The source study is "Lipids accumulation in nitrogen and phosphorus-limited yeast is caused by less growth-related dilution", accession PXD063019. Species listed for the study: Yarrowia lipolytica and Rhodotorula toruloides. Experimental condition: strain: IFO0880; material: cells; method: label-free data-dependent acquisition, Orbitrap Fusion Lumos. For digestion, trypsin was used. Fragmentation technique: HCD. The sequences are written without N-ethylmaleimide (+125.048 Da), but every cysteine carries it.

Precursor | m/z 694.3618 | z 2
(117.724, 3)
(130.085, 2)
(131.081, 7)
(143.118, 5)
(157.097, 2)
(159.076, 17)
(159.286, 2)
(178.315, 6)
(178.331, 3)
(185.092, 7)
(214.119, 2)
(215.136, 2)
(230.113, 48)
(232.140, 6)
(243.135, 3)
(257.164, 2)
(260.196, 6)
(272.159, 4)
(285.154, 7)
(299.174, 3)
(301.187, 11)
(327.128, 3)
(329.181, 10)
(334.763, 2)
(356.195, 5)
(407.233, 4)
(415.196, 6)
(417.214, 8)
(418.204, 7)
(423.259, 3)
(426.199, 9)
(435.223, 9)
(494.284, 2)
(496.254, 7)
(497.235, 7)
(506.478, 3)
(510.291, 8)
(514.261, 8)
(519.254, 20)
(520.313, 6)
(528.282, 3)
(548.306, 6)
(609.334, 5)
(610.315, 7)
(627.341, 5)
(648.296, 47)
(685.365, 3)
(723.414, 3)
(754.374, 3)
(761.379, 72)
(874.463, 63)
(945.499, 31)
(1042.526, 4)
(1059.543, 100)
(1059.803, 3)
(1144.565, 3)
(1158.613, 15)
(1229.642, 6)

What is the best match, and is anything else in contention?
* SAAVNALIETGEGR, near certain, 99%

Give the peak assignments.
232.140 [y2], 418.204 [y4], 519.254 [y5], 648.296 [y6], 761.379 [y7], 874.463 [y8], 945.499 [y9], 1059.543 [y10], 1158.613 [y11], 1229.642 [y12], 159.076 [b2], 230.113 [b3], 329.181 [b4], 514.261 [b6], 627.341 [b7], 1042.526 [y10-NH3], 426.199 [b5-NH3], 496.254 [b6-H2O], 497.235 [b6-NH3], 609.334 [b7-H2O], 610.315 [b7-NH3], 131.081 [a2], 301.187 [a4], 214.119 [internal VN], 243.135 [internal IE], 285.154 [internal AVN], 356.195 [internal AAVN]

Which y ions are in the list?
y2, y4, y5, y6, y7, y8, y9, y10, y11 and y12.